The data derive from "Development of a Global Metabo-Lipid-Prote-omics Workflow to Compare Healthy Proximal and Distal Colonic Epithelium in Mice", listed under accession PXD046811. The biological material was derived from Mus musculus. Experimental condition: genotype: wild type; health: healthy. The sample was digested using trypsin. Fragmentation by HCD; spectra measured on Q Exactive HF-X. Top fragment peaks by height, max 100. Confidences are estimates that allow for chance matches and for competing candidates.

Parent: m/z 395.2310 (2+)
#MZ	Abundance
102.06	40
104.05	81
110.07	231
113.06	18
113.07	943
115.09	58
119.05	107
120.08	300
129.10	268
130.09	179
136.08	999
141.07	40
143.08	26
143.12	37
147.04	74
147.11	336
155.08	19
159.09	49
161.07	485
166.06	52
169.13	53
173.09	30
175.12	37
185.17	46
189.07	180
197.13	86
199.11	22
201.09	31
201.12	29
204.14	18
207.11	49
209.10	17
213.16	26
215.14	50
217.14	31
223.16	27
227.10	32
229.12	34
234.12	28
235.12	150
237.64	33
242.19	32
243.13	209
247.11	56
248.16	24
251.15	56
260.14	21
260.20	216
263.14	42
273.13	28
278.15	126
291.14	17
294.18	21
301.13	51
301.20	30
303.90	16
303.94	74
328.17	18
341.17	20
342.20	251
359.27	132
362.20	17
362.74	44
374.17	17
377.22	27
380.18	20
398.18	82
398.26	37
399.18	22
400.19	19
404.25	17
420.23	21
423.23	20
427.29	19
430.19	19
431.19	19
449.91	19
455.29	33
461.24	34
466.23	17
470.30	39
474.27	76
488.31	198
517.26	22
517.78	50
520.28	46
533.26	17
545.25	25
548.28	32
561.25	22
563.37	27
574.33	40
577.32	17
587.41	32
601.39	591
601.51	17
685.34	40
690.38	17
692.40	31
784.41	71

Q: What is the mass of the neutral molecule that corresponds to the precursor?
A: Using (m/z − 1.00728) × 2, the mass is 788.447 Da.

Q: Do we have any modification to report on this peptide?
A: Nope.

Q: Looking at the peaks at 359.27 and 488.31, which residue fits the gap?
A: The peaks are 129.04 apart, matching glutamate (E) with residue mass 129.04.

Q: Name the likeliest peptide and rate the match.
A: {"GMLEVIK": "near certain, 98%"}

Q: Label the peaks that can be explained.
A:
147.11: y1
260.20: y2
359.27: y3
488.31: y4
601.39: y5
301.20: y5^2+
189.07: b2
431.19: b4
129.10: y1-H2O
130.09: y1-NH3
242.19: y2-H2O
470.30: y4-H2O
161.07: a2
342.20: internal LEV
374.17: internal MLE
455.29: internal LEVI
102.06: E immonium
104.05: M immonium

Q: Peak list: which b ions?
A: b2 and b4.

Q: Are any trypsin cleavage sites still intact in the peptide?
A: No, none.

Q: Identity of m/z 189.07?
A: Ion: b2. m/z: 189.07. Corresponds to the first 2 residues (GM), charge 1+.